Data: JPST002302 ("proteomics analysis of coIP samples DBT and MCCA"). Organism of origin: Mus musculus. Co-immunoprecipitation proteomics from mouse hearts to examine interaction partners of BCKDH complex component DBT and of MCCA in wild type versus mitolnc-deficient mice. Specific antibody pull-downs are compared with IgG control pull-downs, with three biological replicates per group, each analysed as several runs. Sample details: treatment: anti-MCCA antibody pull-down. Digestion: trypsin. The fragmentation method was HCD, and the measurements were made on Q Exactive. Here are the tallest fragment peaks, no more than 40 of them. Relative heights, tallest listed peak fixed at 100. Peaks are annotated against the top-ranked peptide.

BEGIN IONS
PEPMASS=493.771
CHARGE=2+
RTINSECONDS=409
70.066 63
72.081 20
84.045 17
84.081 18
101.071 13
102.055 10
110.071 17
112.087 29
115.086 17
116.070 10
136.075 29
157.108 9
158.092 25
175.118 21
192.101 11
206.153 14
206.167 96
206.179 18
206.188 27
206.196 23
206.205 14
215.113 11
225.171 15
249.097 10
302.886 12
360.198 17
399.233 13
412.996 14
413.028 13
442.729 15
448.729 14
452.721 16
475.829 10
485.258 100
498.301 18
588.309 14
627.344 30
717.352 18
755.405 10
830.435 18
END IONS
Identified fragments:
  175.12 y1
  360.20 y3
  588.31 y5
  717.35 y6
  830.44 y7
  399.23 b3
  498.30 b4
  627.34 b5
  755.41 b6
  157.11 y1-H2O
  158.09 y1-NH3
  215.11 y2-NH3
  485.26 precursor-NH3(2+)
  72.08 V immonium
  84.05 E-H2O immonium
  101.07 Q immonium
  102.06 E immonium
  112.09 R-NH3 immonium
Proposed peptide: RLEVEQGR (prob. 99%)
Calculated mass: 985.5305 Da
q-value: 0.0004